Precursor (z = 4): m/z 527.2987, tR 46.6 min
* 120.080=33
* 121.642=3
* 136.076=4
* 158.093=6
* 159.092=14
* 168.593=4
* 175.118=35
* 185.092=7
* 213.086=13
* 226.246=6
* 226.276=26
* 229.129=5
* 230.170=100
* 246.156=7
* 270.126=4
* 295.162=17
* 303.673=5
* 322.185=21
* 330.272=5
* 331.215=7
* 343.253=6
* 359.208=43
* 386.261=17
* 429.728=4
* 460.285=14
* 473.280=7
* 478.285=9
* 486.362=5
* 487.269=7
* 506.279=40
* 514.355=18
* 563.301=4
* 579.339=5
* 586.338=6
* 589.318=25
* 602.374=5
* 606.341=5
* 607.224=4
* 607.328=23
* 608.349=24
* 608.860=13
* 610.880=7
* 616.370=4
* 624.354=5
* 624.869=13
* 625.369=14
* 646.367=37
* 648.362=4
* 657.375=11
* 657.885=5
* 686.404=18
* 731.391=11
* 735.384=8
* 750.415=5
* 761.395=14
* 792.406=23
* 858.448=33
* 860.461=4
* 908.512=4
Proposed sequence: [TMT6plex]-EFTQGVK[TMT6plex]PDWTIAR (near certain, 99%)
Chemical formula: C91[13C]8H154N22[15N]2O26
Calculated mass: 2105.1675 Da
Mass error: -0.9 ppm
Backbone bonds with an ion: 12 of 13
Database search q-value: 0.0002
Order not fixed by the main ion series: T11-I12
Peak labels:
230.17,tag ion
359.21,b1
506.28,b2
646.37,y5
175.12,y1
120.08,imm(F)
858.45,y7
589.32,b3-H2O
608.35,y8²⁺
792.41,b5
607.33,b3
686.40,y10²⁺
514.36,internal GVK[TMT6plex]
159.09,imm(W)
460.29,y4
761.40,y6
625.37,b7²⁺+i
624.87,b7²⁺
213.09,internal PD
478.29,a2
735.38,b4
185.09,internal PD-CO
246.16,y2
331.22,a1
158.09,y1-NH3
229.13,y2-NH3
657.89,y9²⁺
579.34,a3
616.37,b7-NH3²⁺
429.73,y7²⁺

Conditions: Sample species: Homo sapiens. Recorded for this sample: strain: SaOS-2; material: osteosarcoma cells; tmt mix: MST4 overexpression and empty vector control, three replicates each. The proteins underwent trypsin digestion. The fragmentation method was HCD, and the measurements were made on Orbitrap Fusion.